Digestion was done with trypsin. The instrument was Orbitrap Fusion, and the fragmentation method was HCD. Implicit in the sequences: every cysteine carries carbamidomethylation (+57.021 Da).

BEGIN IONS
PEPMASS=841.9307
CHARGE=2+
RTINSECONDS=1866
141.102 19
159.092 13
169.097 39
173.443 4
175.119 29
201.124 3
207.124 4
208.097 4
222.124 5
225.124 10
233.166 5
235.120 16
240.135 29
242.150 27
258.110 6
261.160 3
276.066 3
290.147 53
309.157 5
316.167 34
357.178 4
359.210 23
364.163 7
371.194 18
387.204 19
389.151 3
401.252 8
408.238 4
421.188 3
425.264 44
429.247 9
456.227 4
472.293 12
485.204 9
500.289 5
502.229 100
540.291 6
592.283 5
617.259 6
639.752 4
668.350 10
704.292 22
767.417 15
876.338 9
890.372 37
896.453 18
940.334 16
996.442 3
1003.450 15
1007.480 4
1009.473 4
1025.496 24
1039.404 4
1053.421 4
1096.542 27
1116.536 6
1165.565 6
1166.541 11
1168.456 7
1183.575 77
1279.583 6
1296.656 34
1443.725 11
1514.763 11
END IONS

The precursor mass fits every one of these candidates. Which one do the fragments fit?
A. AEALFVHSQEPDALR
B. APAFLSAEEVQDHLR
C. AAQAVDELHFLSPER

APAFLSAEEVQDHLR, listed as B.

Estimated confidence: very strong
Fragment assignments: 141.102 (a2), 169.097 (b2), 175.119 (y1), 201.124 (int LS), 222.124 (b3-H2O), 233.166 (int FL-CO), 240.135 (b3), 261.160 (int FL), 316.167 (int PAF), 357.178 (int EVQ), 359.210 (a4), 387.204 (b4), 408.238 (y3-NH3), 425.264 (y3), 429.247 (int PAFL), 472.293 (a5), 500.289 (b5), 540.291 (y4), 668.350 (y5), 767.417 (y6), 896.453 (y7), 1025.496 (y8), 1096.542 (y9), 1165.565 (y10-H2O), 1166.541 (y10-NH3), 1183.575 (y10), 1296.656 (y11), 1443.725 (y12), 1514.763 (y13)
Further peaks fit a co-eluting peptide: LQEVPHEGPM(+15.99)CDLLWSDPDDR (3+), giving 242.150 (b2), 290.147 (y2), 371.194 (b3), 502.229 (y4), 890.372 (y7), 1003.450 (y8), 1116.536 (y9)